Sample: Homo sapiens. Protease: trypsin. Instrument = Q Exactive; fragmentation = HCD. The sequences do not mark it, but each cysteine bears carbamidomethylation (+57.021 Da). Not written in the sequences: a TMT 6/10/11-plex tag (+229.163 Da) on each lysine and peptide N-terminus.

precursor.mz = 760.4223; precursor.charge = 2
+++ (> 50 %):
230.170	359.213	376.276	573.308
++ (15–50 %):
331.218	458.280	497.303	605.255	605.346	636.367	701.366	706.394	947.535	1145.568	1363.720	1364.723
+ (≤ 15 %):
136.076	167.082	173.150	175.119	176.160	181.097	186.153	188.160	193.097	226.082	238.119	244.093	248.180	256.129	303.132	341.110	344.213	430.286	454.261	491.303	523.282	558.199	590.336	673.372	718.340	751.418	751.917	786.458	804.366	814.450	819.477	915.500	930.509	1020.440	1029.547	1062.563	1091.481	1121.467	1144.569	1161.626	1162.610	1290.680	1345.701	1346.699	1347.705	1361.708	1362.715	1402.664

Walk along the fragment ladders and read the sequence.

A neutral mass of 1518.830 Da follows from the precursor at m/z 760.4223 with charge 2+.

y-ion series, C-terminus onward, starting at 19.018 (water plus a proton):
y1 376.276: +357.258 = K(+229.16)
y2 491.303: +115.027 = D
y3 605.346: +114.043 = N
y4 706.394: +101.048 = T
y5 819.477: +113.083 = L/I
y6 947.535: +128.058 = Q
y7 1062.563: +115.028 = D
y8 1161.626: +99.063 = V
Spacing between the final y ion and MH+: 358.21 = perhaps E, after taking off the terminal +229.16

Reading from the N-terminal end, the b series starts at a proton (1.007):
b1 359.213: +358.206 = perhaps E, after taking off the terminal +229.16
b2 458.280: +99.067 = V
b3 573.308: +115.028 = D
b4 701.366: +128.058 = Q
b5 814.450: +113.084 = L/I
b6 915.500: +101.050 = T
b7 1029.547: +114.047 = N
b8 1144.569: +115.022 = D
Delta (MH+ - H2O - last b): 357.26 = K(+229.16)

What the steps support is <gap 358.206>VDQLTNDK; they leave the rest open. L is written for L/I.

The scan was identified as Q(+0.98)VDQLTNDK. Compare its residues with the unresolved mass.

358.206 Da is (+229.16)-Q(+0.98), whose residues add up to 358.206.
Calculated mass 1518.830 Da; observed 1518.830 Da.

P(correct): 0.99
Fragment annotation:
376.276	y1+
491.303	y2+
605.346	y3+
706.394	y4+
819.477	y5+
947.535	y6+
1062.563	y7+
1161.626	y8+
359.213	b1+
458.280	b2+
573.308	b3+
701.366	b4+
814.450	b5+
915.500	b6+
1029.547	b7+
1144.569	b8+
930.509	y6-NH3+
331.218	a1+
430.286	a2+
673.372	a4+
786.458	a5+
751.418	prec-H2O++
244.093	int(DQ)
230.170	cleaved tag
1145.568	b8+ isotope